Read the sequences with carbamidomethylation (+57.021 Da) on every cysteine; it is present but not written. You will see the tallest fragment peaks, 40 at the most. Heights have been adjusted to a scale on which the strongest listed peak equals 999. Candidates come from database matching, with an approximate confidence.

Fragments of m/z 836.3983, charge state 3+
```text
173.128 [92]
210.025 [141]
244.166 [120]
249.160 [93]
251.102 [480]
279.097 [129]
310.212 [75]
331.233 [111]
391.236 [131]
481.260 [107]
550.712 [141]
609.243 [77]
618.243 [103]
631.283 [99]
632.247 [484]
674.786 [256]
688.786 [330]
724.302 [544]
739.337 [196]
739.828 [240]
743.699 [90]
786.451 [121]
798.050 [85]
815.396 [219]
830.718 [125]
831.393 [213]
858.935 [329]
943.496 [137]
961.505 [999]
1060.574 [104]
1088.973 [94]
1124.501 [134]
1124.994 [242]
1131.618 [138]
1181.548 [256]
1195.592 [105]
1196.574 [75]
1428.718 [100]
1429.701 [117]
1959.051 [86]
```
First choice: DYFNNHHGDYLAVPFRDDALK
Confidence: 99%
Lower-ranked matches: none
Mods: none; Chemical formula: C114H159N31O34; Bonds covered: 10 of 20; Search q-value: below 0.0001; Protein: Thioredoxin domain-containing protein (NEMVEDRAFT_v1g246117, A7SM08); Residues: 88-108; Protein's organism: Nematostella vectensis
Annotation:
251.102,a2+
279.097,b2+
331.233,y3+
481.260,y8++
550.712,b9++
631.283,internal PFRDD
632.247,b10++
688.786,b11++
724.302,b12++
743.699,y19+++
798.050,y20+++
830.718,precursor-NH3+++
858.935,y15++
943.496,y8-H2O+
961.505,y8+
1060.574,y9+
1088.973,b18++
1124.501,b19++
1124.994,b19++ M+1
1131.618,y10+
1196.574,y20++

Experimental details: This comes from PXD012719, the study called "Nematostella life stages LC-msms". Source organism: Nematostella vectensis. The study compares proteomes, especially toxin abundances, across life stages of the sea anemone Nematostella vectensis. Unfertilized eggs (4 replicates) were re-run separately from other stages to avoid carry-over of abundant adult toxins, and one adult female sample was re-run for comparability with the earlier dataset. Peptides were generated by digestion with trypsin. Run on Q Exactive, fragmented with HCD.